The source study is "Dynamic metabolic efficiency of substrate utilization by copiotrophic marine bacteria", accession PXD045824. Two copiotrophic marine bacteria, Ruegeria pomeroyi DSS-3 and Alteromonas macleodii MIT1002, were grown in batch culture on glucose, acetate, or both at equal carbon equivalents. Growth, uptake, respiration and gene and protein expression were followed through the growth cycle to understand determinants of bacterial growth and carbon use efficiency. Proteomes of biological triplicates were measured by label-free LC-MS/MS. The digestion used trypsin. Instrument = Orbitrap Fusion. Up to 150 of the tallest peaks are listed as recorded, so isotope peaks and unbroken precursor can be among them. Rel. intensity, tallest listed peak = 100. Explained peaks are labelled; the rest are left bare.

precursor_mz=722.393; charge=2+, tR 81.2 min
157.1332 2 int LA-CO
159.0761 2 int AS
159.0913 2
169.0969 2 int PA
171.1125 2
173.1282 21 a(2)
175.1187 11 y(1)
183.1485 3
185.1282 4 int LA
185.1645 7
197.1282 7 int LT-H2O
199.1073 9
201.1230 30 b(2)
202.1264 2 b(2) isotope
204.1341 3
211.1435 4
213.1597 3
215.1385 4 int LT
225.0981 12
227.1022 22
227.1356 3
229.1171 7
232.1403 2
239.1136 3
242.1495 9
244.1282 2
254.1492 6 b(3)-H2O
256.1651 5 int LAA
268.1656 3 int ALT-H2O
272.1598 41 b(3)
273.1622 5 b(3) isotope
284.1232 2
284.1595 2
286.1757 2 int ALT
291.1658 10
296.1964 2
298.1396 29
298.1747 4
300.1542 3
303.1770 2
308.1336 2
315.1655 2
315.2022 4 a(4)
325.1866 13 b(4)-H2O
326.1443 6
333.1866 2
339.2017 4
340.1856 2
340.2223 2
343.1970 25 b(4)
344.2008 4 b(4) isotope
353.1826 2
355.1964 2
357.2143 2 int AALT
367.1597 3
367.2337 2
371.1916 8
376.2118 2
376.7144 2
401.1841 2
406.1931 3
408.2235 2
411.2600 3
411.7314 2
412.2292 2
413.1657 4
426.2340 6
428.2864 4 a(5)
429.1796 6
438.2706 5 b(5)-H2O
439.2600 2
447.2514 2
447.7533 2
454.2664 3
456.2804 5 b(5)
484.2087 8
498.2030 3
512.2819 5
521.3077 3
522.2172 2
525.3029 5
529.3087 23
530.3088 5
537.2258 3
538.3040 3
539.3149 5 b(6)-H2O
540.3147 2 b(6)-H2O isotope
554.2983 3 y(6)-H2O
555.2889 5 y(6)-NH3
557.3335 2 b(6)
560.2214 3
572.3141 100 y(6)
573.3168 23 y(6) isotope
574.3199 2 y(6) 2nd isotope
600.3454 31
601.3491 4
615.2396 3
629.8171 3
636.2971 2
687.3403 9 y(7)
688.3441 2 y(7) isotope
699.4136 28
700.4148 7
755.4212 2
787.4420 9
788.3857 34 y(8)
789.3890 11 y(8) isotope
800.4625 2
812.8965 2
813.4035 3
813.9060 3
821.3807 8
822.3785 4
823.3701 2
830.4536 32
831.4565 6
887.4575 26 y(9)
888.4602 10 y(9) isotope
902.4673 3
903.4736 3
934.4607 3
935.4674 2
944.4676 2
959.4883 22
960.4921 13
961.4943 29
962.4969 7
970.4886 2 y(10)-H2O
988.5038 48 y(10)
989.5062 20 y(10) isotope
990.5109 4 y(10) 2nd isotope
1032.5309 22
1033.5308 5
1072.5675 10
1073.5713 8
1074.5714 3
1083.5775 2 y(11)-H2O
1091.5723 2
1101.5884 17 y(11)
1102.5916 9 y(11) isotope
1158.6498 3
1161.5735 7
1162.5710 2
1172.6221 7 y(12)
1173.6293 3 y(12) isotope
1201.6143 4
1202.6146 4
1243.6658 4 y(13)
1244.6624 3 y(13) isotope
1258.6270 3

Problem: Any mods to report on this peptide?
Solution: No modification to report.

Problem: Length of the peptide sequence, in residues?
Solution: 15 amino acid residues.

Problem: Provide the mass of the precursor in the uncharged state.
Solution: 1442.771 Da, obtained as 2 × (m/z − 1.00728).

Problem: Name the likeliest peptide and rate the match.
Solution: SLAALTVTDPASAAR
Estimated confidence: 0.99
Likely also present: DAPEAMMVAPVTGR, 2+, precursor 722.85. Ions: 232.1403 [y(2)], 284.1232 [b(3)], 333.1866 [y(3)], 413.1657 [b(4)], 529.3087 [y(5)], 600.3454 [y(6)], 615.2396 [b(6)], 699.4136 [y(7)], 830.4536 [y(8)], 961.4943 [y(9)], 1032.5309 [y(10)], 1161.5735 [y(11)], 1258.6270 [y(12)]